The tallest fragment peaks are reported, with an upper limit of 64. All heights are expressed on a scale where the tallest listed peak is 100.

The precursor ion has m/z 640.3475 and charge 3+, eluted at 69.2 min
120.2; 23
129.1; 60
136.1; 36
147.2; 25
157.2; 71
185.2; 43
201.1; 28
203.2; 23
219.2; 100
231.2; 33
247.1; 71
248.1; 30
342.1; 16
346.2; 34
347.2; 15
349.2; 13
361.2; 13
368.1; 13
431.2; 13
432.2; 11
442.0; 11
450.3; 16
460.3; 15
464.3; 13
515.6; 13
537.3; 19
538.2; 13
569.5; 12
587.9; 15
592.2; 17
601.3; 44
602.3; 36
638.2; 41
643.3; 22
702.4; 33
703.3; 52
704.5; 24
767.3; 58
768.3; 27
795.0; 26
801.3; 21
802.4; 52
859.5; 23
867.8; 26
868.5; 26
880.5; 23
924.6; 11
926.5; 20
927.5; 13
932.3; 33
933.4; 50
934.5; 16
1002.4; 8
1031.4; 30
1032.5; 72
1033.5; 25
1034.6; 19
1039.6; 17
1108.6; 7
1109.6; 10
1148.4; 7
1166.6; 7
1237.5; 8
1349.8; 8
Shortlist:
- ALEQQLKDLLETSTTTK (confidence 99%)
Modified residues: none
Theoretical neutral mass: 1918.0259 Da
Mass error: -2.7 ppm
Matched intensity: 30%
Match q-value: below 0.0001
Observed mass: 1918.021 Da
Marked peaks:
120.2; 23 (?)
129.1; 60 (y1-H2O)
136.1; 36 (?)
147.2; 25 (y1)
157.2; 71 (a2)
185.2; 43 (b2)
201.1; 28 (?)
203.2; 23 (?)
219.2; 100 (?)
231.2; 33 (?)
247.1; 71 (?)
248.1; 30 (?)
342.1; 16 (?)
346.2; 34 (?)
347.2; 15 (?)
349.2; 13 (y3)
361.2; 13 (?)
368.1; 13 (?)
431.2; 13 (?)
432.2; 11 (?)
442.0; 11 (b4)
450.3; 16 (y4)
460.3; 15 (?)
464.3; 13 (?)
515.6; 13 (?)
537.3; 19 (y5)
538.2; 13 (?)
569.5; 12 (?)
587.9; 15 (?)
592.2; 17 (?)
601.3; 44 (?)
602.3; 36 (?)
638.2; 41 (y6)
643.3; 22 (?)
702.4; 33 (?)
703.3; 52 (?)
704.5; 24 (?)
767.3; 58 (y7)
768.3; 27 (y7 isotope)
795.0; 26 (?)
801.3; 21 (?)
802.4; 52 (?)
859.5; 23 (?)
867.8; 26 (y15++)
868.5; 26 (?)
880.5; 23 (y8)
924.6; 11 (y16++)
926.5; 20 (b8)
927.5; 13 (b8 isotope)
932.3; 33 (?)
933.4; 50 (?)
934.5; 16 (?)
1002.4; 8 (?)
1031.4; 30 (?)
1032.5; 72 (?)
1033.5; 25 (?)
1034.6; 19 (?)
1039.6; 17 (b9)
1108.6; 7 (y10)
1109.6; 10 (?)
1148.4; 7 (?)
1166.6; 7 (?)
1237.5; 8 (?)
1349.8; 8 (y12)

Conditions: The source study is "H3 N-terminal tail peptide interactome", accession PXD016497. This one is from Xenopus laevis. Experimental condition: material: egg extract; extract: biotinylated H3.3 N-terminal tail peptide pull-down, streptavidin beads. Cleaved with trypsin. Data were collected with HCD fragmentation on Orbitrap Fusion. Fragment masses are of low resolution, good to about 0.5 m/z.